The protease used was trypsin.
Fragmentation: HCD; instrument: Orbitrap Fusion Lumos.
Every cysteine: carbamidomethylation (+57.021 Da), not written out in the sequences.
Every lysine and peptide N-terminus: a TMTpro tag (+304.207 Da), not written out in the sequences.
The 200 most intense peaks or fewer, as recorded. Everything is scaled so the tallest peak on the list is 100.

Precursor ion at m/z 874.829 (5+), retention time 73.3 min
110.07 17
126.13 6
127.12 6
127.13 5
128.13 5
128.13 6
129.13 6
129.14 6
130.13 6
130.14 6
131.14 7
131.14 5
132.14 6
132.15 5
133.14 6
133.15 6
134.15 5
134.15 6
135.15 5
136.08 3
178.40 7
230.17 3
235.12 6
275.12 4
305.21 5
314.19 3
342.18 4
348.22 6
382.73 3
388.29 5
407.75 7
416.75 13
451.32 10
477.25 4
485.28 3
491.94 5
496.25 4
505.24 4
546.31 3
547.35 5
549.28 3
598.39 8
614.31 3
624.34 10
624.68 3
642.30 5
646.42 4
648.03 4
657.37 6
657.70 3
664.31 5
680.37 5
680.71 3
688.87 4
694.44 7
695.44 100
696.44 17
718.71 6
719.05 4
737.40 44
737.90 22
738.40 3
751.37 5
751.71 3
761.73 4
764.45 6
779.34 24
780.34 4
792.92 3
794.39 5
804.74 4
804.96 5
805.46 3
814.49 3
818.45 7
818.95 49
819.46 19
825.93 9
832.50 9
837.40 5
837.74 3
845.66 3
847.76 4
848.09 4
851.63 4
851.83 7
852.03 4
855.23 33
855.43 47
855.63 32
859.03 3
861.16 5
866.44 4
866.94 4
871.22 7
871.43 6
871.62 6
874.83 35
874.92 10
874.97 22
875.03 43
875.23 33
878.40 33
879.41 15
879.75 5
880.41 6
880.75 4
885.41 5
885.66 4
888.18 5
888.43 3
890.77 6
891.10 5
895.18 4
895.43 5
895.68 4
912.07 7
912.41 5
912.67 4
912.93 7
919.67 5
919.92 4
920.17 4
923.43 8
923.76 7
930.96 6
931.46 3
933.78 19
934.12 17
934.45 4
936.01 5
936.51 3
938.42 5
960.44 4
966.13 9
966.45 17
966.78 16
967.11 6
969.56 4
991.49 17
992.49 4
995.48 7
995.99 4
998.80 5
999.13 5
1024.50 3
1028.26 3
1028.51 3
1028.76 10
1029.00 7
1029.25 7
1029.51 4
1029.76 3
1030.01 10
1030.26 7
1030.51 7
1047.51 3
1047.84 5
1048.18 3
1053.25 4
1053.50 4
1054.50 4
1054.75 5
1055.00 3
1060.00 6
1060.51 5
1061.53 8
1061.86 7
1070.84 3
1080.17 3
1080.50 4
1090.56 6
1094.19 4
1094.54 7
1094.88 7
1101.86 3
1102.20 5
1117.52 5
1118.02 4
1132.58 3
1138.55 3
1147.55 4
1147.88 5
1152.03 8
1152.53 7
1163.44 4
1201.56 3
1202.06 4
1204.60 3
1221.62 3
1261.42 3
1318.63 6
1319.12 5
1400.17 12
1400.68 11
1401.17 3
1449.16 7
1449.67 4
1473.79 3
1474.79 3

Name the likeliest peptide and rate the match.
  EDDDVIVNKPHVS(+79.97)DEEEEEPPFYHHPFK | secure, 99%

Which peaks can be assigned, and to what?
451.32 is y1, 598.39 is y2, 695.44 is y3, 348.22 is y3^2, 832.50 is y4, 416.75 is y4^2, 969.56 is y5, 485.28 is y5^2, 688.87 is y8^2, 1473.79 is y9, 737.40 is y9^2, 491.94 is y9^3, 866.44 is y11^2, 930.96 is y12^2, 995.48 is y13^2, 1060.00 is y14^2, 1117.52 is y15^2, 912.07 is y19^3, 1094.19 is y21^3, 549.28 is b2, 664.31 is b3, 779.34 is b4, 878.40 is b5, 991.49 is b6, 1090.56 is b7, 1204.60 is b8, 818.95 is b9^2, 936.01 is b11^2, 624.34 is b11^3, 657.37 is b12^3, 751.37 is b14^3, 794.39 is b15^3, 837.40 is b16^3, 923.43 is b18^3, 1449.16 is b19^2, 966.45 is b19^3, 998.80 is b20^3, 1080.17 is b22^3, 814.49 is y4-18, 792.92 is y10-18^2, 1152.03 is y16-98^2, 1201.56 is y17-98^2, 1318.63 is y19-98^2, 1400.17 is b19-98^2, 855.23 is prec-98^5, 871.22 is prec-18^5, 871.43 is prec-17^5, 874.83 is prec^5, 235.12 is internal PH, 275.12 is internal HH, 342.18 is internal PPF, 505.24 is internal PPFY, 547.35 is internal NK, 642.30 is internal PPFYH, 646.42 is internal VNK, 110.07 is immonium H, 136.08 is immonium Y, 305.21 is intact tag, 126.13 is reporter ion, 127.12 is reporter ion, 127.13 is reporter ion, 128.13 is reporter ion, 128.13 is reporter ion, 129.13 is reporter ion, 129.14 is reporter ion, 130.13 is reporter ion, 130.14 is reporter ion, 131.14 is reporter ion, 131.14 is reporter ion, 132.14 is reporter ion, 132.15 is reporter ion, 133.14 is reporter ion, 133.15 is reporter ion, 134.15 is reporter ion, 134.15 is reporter ion, 135.15 is reporter ion, 624.68 is b11^3 M+1, 657.70 is b12^3 M+1, 696.44 is y3 M+1, 737.90 is y9^2 M+1, 738.40 is y9^2 M+2, 751.71 is b14^3 M+1, 780.34 is b4 M+1, 819.46 is b9^2 M+1, 837.74 is b16^3 M+1, 855.43 is prec-98^5 M+1, 855.63 is prec-98^5 M+2, 866.94 is y11^2 M+1, 871.62 is prec-17^5 M+1, 875.03 is prec^5 M+1, 875.23 is prec^5 M+2, 879.41 is b5 M+1, 880.41 is b5 M+2, 912.41 is y19^3 M+1, 923.76 is b18^3 M+1, 931.46 is y12^2 M+1, 936.51 is b11^2 M+1, 966.78 is b19^3 M+1, 967.11 is b19^3 M+2, 992.49 is b6 M+1, 995.99 is y13^2 M+1, 999.13 is b20^3 M+1, 1060.51 is y14^2 M+1, 1080.50 is b22^3 M+1, 1118.02 is y15^2 M+1, 1152.53 is y16-98^2 M+1, 1202.06 is y17-98^2 M+1, 1319.12 is y19-98^2 M+1, 1400.68 is b19-98^2 M+1, 1401.17 is b19-98^2 M+2, 1449.67 is b19^2 M+1, 1474.79 is y9 M+1

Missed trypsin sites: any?
Missed sites: 0.